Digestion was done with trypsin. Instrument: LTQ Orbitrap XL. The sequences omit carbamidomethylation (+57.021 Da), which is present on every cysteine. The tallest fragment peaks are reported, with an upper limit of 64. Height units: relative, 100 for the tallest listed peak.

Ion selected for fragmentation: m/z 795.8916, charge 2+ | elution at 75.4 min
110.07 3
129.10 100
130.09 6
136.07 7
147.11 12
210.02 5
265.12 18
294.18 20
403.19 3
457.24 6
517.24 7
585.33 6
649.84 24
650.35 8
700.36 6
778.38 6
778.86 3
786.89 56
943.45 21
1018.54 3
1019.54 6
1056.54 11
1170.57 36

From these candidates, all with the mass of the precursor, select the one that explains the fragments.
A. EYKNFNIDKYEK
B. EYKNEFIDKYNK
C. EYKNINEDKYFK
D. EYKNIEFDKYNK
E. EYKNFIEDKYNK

Choice C, EYKNINEDKYFK. Looking at matched b and y ions, we get 4 for A, 4 for B, 9 for C, 5 for D and 4 for E.

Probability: 99%
Peak identities:
| m/z | ion |
|---|---|
| 147.11 | y1 |
| 294.18 | y2 |
| 457.24 | y3 |
| 585.33 | y4 |
| 700.36 | y5 |
| 943.45 | y7 |
| 1056.54 | y8 |
| 1170.57 | y9 |
| 649.84 | y10++ |
| 129.10 | y1-H2O |
| 130.09 | y1-NH3 |
| 403.19 | b3-H2O |
| 517.24 | b4-H2O |
| 265.12 | a2 |
| 786.89 | parent-H2O++ |
| 136.07 | Y immonium |